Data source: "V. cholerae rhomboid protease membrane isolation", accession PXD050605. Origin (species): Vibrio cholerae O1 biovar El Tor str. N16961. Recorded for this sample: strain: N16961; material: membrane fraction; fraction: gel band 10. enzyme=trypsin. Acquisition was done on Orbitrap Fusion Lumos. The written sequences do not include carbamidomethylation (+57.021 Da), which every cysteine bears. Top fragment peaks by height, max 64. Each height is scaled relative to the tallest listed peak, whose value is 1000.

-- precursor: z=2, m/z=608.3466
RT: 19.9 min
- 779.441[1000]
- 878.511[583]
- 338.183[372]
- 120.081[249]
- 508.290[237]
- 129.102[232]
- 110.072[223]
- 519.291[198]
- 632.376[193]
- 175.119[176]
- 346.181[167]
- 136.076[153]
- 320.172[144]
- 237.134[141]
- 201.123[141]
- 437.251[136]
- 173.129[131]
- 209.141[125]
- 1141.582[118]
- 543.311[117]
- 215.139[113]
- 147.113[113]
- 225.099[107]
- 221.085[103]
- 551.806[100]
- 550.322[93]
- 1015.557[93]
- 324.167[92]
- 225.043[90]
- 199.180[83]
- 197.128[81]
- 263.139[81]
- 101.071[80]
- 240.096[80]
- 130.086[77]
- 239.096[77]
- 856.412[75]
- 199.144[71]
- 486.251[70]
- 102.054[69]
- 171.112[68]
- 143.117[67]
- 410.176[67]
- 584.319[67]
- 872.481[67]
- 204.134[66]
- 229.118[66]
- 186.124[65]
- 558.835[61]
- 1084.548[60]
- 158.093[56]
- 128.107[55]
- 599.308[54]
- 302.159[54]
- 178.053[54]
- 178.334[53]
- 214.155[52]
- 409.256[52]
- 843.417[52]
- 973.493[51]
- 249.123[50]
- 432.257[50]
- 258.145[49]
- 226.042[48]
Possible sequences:
  ISHVFLSISGR (99%)
Formula: C55H90N16O15
Share of listed intensity explained: 58%
Bond coverage: 8 of 10
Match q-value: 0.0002
Order not shown by the fragments: I8-G10
Peak annotations: imm H at 110.07; imm F at 120.08; y1-NH3 at 158.09; a2 at 173.13; y1 at 175.12; b2 at 201.12; internal-HV-CO at 209.14; internal-SH at 225.10; internal-HV at 237.13; internal-ISG at 258.15; b3-H2O at 320.17; internal-SHV at 324.17; b3 at 338.18; a4 at 409.26; y4 at 432.26; b4 at 437.25; y9(2+) at 508.29; y5 at 519.29; y10(2+) at 551.81; b5 at 584.32; y6 at 632.38; y7 at 779.44; y8 at 878.51